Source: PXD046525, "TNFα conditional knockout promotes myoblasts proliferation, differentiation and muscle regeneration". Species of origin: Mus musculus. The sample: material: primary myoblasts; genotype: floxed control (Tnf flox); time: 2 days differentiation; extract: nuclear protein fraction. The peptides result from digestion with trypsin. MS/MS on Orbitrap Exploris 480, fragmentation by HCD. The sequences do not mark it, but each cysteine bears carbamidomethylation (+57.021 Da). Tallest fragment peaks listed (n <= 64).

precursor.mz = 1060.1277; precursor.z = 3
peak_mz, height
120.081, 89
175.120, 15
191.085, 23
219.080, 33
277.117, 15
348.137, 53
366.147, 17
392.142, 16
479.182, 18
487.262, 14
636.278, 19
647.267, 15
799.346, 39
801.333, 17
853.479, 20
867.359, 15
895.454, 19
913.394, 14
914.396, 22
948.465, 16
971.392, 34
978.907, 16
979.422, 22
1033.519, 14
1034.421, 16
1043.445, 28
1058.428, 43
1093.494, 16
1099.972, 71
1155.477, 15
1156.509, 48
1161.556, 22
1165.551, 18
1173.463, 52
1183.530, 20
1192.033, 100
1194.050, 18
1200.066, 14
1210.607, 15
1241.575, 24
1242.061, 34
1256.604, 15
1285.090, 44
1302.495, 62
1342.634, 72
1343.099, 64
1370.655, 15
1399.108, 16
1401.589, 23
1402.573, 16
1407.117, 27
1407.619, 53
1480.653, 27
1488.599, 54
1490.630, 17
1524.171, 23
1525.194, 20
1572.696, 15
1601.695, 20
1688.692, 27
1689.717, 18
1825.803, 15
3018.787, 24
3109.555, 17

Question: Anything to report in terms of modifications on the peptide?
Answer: No modifications to list.

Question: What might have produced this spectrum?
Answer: MSFEDSVAILEMHSLSVEDSGDYTCEAR
Confidence: almost certain, 99%

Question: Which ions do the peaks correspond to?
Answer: 120.08 imm(F), 175.12 y1, 191.09 a2, 219.08 b2, 348.14 b3-H2O, 366.15 b3, 479.18 internal SFED, 487.26 internal ILEM, 636.28 y5, 799.35 y6, 801.33 y14(2+), 867.36 b8, 913.39 y16(2+), 971.39 y8, 978.91 y17(2+), 1034.42 y18-H2O(2+), 1043.45 y18(2+), 1058.43 y9, 1099.97 y19(2+), 1156.51 y20(2+), 1173.46 y10, 1183.53 y21-NH3(2+), 1192.03 y21(2+), 1241.58 y22(2+), 1285.09 y23(2+), 1302.50 y11, 1402.57 b25(2+), 1407.12 y25(2+), 1407.62 y25(2+) iso1, 1480.65 y26(2+), 1488.60 y13, 1524.17 y27(2+), 1601.70 y14, 1688.69 y15

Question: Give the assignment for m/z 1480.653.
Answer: m/z 1480.653 corresponds to y26(2+), i.e. the last 26 residues (FEDSVAILEMHSLSVEDSGDYTCEAR), charge 2+.

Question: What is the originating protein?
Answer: Titin (Ttn, A2ASS6), residues 8242 to 8269.

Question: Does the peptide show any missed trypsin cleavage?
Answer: None were missed.